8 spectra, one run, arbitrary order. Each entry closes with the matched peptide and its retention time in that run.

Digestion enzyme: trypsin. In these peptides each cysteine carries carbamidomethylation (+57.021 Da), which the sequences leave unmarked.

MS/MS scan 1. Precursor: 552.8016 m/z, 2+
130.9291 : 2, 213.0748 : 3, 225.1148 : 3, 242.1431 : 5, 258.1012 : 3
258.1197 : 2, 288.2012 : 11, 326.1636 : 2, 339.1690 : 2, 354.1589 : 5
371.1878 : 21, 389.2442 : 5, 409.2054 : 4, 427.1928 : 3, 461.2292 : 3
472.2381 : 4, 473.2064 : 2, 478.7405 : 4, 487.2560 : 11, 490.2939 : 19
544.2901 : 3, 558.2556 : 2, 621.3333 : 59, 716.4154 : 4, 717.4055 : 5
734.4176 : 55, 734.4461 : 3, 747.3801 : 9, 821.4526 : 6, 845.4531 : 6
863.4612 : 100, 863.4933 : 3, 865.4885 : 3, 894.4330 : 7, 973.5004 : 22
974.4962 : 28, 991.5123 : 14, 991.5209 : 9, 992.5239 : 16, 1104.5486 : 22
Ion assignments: {"y2": 288.20, "y3": 389.24, "y4": 490.29, "y5": 621.33, "y6": 734.42, "y7": 863.46, "y8": 991.52, "b2": 242.14, "b3": 371.19, "y6-H2O": 716.42, "y7-H2O": 845.45, "y8-H2O": 973.50, "y8-NH3": 974.50, "y8-H2O++": 487.26, "b3-NH3": 354.16, "precursor-NH3++": 544.29}
Peptide: IQEIMTTLR
How sure: 99%
Elution time: 34.3 minutes

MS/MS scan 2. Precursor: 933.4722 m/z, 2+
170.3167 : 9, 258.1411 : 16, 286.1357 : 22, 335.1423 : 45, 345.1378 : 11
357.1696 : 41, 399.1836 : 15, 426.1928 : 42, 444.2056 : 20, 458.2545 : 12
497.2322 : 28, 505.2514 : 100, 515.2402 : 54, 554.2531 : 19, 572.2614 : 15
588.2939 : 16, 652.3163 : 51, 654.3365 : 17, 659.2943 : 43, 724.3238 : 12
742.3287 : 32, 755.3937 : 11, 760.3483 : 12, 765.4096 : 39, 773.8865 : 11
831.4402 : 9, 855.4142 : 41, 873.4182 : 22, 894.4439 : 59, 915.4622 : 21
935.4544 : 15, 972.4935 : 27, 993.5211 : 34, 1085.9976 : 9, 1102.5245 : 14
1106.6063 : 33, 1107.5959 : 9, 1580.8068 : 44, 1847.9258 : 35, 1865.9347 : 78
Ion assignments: {"y2": 335.14, "y4": 505.25, "y5": 652.32, "y6": 765.41, "y7": 894.44, "y8": 993.52, "y9": 1106.61, "y14++": 755.39, "y15": 1580.81, "b3": 286.14, "b4": 357.17, "b5": 444.21, "b6": 515.24, "b7": 572.26, "b8": 659.29, "b9": 760.35, "b10": 873.42, "b11": 972.49, "y16-H2O++": 831.44, "b5-H2O": 426.19, "b6-H2O": 497.23, "b7-H2O": 554.25, "b9-H2O": 742.33, "b10-H2O": 855.41, "a3": 258.14, "precursor": 1865.93}
Peptide: DAVASAGSTLVELFGLCR
How sure: 99%
Elution time: 92.3 minutes

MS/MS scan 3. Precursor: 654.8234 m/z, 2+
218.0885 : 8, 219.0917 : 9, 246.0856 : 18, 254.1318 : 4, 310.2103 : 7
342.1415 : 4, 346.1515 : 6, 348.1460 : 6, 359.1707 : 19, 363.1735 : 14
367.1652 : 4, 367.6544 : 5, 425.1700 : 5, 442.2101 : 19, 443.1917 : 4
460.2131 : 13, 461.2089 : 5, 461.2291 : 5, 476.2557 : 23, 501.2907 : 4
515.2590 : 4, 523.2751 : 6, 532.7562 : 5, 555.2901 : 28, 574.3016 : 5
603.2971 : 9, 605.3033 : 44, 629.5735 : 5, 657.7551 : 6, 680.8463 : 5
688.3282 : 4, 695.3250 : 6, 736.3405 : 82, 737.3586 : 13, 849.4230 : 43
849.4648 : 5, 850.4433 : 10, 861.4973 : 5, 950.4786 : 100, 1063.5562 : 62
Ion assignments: {"y3": 363.17, "y4": 476.26, "y5": 605.30, "y6": 736.34, "y7": 849.42, "y8": 950.48, "y9": 1063.56, "b2": 246.09, "b3": 359.17, "b4": 460.21, "y3-NH3": 346.15, "y9-H2O++": 523.28, "b3-NH3": 342.14, "b4-H2O": 442.21, "b4-NH3": 443.19, "b5-H2O": 555.29}
Peptide: NMITIMEIMGR
How sure: 99%
Elution time: 73.9 minutes

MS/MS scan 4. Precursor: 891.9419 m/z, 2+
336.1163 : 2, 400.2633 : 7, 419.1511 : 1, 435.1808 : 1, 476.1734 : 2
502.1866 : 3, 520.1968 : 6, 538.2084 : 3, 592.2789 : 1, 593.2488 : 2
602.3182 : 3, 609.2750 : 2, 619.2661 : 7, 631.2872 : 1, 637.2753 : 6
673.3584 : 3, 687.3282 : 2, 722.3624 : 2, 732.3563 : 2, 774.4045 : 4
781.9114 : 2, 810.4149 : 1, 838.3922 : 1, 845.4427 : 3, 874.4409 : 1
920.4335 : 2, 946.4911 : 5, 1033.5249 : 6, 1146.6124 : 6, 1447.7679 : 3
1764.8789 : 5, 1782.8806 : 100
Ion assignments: {"y3": 400.26, "y5": 602.32, "y6": 673.36, "y7": 774.40, "y8": 845.44, "y9": 946.49, "y10": 1033.52, "y11": 1146.61, "y14": 1447.77, "y15++": 781.91, "y16++": 810.41, "b3": 336.12, "b5": 538.21, "b6": 637.28, "b4-H2O": 419.15, "b5-H2O": 520.20, "b6-H2O": 619.27, "b7-H2O": 732.36, "b9-H2O": 920.43, "precursor": 1782.88}
Peptide: YGDTTVLSTATASDKPR
How sure: 99%
Elution time: 22.8 minutes

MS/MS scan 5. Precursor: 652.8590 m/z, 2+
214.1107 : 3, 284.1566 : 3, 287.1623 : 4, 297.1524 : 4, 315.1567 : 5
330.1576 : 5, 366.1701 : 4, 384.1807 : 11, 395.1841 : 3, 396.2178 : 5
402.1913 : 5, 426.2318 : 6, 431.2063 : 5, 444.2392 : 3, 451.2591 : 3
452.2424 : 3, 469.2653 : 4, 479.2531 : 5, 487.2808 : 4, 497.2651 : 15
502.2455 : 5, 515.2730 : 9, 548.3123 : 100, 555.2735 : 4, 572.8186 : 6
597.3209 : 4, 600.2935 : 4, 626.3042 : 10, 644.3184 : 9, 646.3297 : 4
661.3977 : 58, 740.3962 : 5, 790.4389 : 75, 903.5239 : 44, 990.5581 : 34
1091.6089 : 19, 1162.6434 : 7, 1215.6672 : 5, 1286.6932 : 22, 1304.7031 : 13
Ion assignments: {"y3": 451.26, "y4": 548.31, "y5": 661.40, "y6": 790.44, "y7": 903.52, "y8": 990.56, "y9": 1091.61, "y10": 1162.64, "b5": 402.19, "b6": 515.27, "b7": 644.32, "y8-NH3++": 487.28, "y10-H2O++": 572.82, "y11-H2O": 1215.67, "b4-H2O": 297.15, "b5-H2O": 384.18, "b6-H2O": 497.27, "b7-H2O": 626.30, "precursor": 1304.70}
Peptide: AAATSLEIPLYR
How sure: 99%
Elution time: 53.3 minutes

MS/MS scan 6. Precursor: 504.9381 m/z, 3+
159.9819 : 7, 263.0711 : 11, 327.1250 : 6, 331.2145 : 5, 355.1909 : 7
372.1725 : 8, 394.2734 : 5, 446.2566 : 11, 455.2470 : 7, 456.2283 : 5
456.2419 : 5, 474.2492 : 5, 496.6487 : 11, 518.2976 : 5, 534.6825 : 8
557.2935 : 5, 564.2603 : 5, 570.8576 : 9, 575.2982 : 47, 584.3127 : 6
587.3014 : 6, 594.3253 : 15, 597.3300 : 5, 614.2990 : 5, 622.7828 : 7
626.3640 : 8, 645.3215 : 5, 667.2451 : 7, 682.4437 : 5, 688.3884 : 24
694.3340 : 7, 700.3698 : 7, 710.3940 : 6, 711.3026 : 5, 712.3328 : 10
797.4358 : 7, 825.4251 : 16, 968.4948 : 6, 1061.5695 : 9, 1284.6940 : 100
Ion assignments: {"y4": 446.26, "y5": 575.30, "y6": 688.39, "y10++": 594.33, "y11": 1284.69, "y12++": 700.37, "b7": 825.43, "y5-H2O": 557.29, "b6-H2O": 694.33, "a7": 797.44, "int. EEI": 372.17}
Peptide: LDPKEEILEEIGK
How sure: 99%
Elution time: 54.2 minutes

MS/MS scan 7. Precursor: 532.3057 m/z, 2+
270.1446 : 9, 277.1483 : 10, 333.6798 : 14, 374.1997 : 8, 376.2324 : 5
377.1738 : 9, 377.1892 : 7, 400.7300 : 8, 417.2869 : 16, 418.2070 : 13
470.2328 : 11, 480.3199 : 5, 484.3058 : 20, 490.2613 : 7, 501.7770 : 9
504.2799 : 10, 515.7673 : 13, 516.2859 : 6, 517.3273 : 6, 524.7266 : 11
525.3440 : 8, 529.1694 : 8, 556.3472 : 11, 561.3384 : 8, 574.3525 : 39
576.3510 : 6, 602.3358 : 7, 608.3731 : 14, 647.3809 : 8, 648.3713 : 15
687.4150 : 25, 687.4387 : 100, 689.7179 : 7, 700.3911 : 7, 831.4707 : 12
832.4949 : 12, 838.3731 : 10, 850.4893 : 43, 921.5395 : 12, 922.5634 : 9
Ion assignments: {"y5": 517.33, "y6": 574.35, "y7": 687.44, "y8": 850.49, "y9": 921.54, "b4": 377.19, "b5": 490.26, "y6-H2O": 556.35, "y8-H2O": 832.49}
Peptide: AAAYLGTVIGK
How sure: 99%
Elution time: 34.6 minutes

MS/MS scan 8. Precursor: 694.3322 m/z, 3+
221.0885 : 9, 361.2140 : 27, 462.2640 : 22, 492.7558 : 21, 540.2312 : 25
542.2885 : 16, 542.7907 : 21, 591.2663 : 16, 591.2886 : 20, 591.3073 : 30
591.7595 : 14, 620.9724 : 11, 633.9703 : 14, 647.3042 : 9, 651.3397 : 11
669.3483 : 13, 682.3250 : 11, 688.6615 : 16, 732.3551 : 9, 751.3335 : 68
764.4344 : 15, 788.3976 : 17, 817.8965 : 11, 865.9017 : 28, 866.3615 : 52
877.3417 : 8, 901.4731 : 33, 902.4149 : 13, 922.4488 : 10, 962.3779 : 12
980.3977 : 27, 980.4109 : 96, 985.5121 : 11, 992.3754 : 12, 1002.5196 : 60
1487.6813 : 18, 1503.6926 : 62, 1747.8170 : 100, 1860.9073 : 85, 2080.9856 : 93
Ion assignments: {"y3": 361.21, "y4": 462.26, "y5": 591.31, "y6": 751.33, "y7": 866.36, "y8": 980.41, "y9++": 540.23, "y11++": 647.30, "y16": 1747.82, "y17": 1860.91, "y17+++": 620.97, "b2": 221.09, "b8": 788.40, "b9": 901.47, "b10": 1002.52, "y14-NH3": 1487.68, "y16-NH3++": 865.90, "y17-NH3++": 922.45, "b10-H2O++": 492.76, "b11-H2O++": 542.29, "b11-NH3++": 542.79, "precursor-NH3+++": 688.66, "precursor": 2080.99}
Peptide: GYIDKPGGITVNDCETVSR
How sure: 99%
Elution time: 31.5 minutes